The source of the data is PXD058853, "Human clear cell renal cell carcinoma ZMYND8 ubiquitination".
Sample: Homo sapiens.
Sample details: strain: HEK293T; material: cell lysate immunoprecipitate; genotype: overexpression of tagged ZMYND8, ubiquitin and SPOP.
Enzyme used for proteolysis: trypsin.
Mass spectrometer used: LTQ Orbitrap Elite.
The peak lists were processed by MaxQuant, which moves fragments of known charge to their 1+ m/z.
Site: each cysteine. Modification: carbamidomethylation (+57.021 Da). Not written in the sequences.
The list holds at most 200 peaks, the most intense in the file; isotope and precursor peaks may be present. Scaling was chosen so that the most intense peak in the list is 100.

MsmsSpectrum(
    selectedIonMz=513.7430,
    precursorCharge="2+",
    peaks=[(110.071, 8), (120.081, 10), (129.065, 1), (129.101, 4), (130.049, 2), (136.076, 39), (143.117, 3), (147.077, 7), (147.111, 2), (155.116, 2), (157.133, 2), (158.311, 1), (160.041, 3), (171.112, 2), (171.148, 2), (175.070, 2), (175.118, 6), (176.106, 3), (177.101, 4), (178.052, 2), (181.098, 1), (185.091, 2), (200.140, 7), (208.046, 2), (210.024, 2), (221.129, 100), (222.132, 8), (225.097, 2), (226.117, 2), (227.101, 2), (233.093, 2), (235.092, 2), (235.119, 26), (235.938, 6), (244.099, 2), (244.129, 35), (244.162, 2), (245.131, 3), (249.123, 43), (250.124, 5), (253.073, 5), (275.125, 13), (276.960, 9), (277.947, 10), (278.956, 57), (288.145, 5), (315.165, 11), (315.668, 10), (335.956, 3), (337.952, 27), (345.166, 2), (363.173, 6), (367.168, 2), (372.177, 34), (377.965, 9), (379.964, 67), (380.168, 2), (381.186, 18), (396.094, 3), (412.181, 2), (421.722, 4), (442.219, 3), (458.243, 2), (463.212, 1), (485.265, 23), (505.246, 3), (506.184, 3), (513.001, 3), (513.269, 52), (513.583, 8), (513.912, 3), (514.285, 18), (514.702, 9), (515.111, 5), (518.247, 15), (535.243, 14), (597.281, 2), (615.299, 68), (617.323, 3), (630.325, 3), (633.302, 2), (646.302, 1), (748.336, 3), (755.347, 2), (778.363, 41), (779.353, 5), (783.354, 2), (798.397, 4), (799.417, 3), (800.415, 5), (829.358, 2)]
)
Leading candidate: TFYPHHPQ
Est. probability: 0.99
Chemical formula: C49H63N13O12; Calculated monoisotopic mass: 1025.4719 Da; Precursor mass error: -0.5 ppm; Matched intensity: 52%; Bond coverage: 7 of 7; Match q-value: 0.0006; Source protein: Protein PRRC2B (PRRC2B, Q5JSZ5); Organism: Homo sapiens; Precursor neutral mass: 1025.471 Da; Specificity: one end was not made by the enzyme; Residues whose order the peaks leave open: none
Peaks accounted for: 110.071 -> H immonium | 120.081 -> F immonium | 129.065 -> y1-H2O+ | 130.049 -> y1-NH3+ | 136.076 -> Y immonium | 147.077 -> y1+ | 221.129 -> a2+ | 222.132 -> a2+ isotope | 226.117 -> y2-H2O+ | 227.101 -> y2-NH3+ | 235.119 -> int PH | 244.129 -> y2+ | 245.131 -> y2+ isotope | 249.123 -> b2+ | 250.124 -> b2+ isotope | 275.125 -> int HH | 372.177 -> int PHH | 381.186 -> y3+ | 412.181 -> b3+ | 463.212 -> y7++ | 518.247 -> y4+ | 535.243 -> int YPHH | 615.299 -> y5+ | 646.302 -> b5+ | 778.363 -> y6+ | 783.354 -> b6+